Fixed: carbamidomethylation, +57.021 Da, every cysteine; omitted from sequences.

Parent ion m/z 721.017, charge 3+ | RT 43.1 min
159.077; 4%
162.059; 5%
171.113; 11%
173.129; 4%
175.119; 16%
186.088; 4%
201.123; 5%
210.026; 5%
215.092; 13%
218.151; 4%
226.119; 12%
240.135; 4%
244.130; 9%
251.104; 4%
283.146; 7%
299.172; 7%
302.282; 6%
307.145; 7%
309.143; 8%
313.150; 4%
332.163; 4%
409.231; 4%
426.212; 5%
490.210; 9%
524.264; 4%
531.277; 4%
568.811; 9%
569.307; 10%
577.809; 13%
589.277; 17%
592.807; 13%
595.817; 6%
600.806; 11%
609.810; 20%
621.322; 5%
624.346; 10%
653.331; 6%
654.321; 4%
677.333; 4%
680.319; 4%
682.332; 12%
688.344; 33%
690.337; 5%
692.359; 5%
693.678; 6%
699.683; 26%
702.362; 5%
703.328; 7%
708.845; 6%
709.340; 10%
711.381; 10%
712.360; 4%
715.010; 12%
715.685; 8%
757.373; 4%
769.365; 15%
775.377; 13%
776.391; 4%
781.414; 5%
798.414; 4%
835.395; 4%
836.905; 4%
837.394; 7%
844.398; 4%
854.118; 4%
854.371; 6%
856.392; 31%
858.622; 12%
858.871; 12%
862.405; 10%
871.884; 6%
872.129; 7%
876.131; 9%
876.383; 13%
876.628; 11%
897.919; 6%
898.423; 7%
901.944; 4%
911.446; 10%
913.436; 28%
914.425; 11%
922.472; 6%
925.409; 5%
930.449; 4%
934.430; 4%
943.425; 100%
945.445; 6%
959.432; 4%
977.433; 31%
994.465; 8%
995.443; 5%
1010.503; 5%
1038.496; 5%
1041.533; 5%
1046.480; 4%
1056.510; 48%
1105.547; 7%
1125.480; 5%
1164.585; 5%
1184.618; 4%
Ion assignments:
ion	m/z
y1	175.119
y3	524.264
y5	682.332
y6	769.365
y7	856.392
y8	943.425
y9	1056.510
y10	1184.618
y10 2+	592.807
b4	490.210
b5	589.277
b6	688.344
b7	775.377
b8	862.405
b9	977.433
b10	1105.547
b11 2+	609.810
b12 2+	653.331
y8-H2O	925.409
y9-H2O	1038.496
y18-NH3 2+	994.465
b4-CH4SO	426.212
b6-CH4SO	624.346
b7-CH4SO	711.381
b7-H2O	757.373
b8-CH4SO	798.414
b8-H2O	844.398
b9-CH4SO	913.436
b9-H2O	959.432
b10-CH4SO	1041.533
b11-H2O 2+	600.806
parent-CH4SO 3+	699.683
parent-H2O 3+	715.010
internal GT	159.077
internal LS-CO	173.129
internal LS	201.123
internal DK	244.130
Match: RM(ox)ADVVSSDKLSSSGTYWR 0.99
PTMs: oxidation on M2
Calculated monoisotopic mass: 2160.0270 Da
Protein: protochlorophyllide reductase (POR, D8LBZ8)
Position in protein: 336-354
Protein's organism: Ectocarpus siliculosus
Measured neutral mass: 2160.029 Da
Order taken from the database: R1-D4, G15-T16, Y17-W18

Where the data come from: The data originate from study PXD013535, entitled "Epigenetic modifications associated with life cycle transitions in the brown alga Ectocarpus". The sample was sourced from Ectocarpus siliculosus. The sample: strain: Ec32; material: histones from isolated nuclei; extract: acid-extracted histones, SDS-PAGE gel band, protease digest. Proteins were cut into peptides with trypsin. Instrument: Q Exactive HF-X, HCD.